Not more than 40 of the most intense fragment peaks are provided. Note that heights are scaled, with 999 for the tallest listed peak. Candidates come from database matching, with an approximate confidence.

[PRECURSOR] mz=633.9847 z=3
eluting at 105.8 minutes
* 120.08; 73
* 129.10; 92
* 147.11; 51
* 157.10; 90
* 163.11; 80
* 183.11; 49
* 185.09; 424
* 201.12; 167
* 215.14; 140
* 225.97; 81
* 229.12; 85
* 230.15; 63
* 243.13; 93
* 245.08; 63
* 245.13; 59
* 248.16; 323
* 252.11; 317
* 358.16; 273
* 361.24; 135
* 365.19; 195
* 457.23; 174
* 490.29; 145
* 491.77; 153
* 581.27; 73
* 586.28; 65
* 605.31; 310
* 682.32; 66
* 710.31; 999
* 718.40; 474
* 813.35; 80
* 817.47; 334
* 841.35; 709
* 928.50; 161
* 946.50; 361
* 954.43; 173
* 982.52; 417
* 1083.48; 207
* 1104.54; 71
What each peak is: y1-18 = 129.10, y1 = 147.11, internal LS-18 = 183.11, internal LS = 201.12, internal IT = 215.14, internal EV = 229.12, y2-18 = 230.15, internal IE = 243.13, internal DE = 245.08, internal MI = 245.13, y2 = 248.16, b2 = 252.11, internal LDE = 358.16, y3 = 361.24, b3 = 365.19, internal EVLD = 457.23, y4 = 490.29, b5 = 581.27, y5 = 605.31, a6 = 682.32, b6 = 710.31, y6 = 718.40, y7 = 817.47, b7 = 841.35, y8-18 = 928.50, y8 = 946.50, b8 = 954.43, b9 = 1083.48
Candidates, best first:
1. NHLSEEMIEVLDEITK | near certain
Modifications: none
Calculated monoisotopic mass: 1898.9295 Da
Matched intensity: 80%
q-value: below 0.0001
Protein: Sulfotransferase (LOC101261603, A0A3Q7FSP7)
Residues: 296-311
Protein's organism: Solanum lycopersicum
Precursor neutral mass: 1898.932 Da

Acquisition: Sample from Solanum lycopersicum. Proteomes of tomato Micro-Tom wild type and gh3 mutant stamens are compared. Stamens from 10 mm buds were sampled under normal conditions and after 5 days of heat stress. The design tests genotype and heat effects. Experimental condition: strain: Micro-Tom; material: stamens from 10 mm floral buds. Protease: trypsin. The instrument in this experiment was Q Exactive.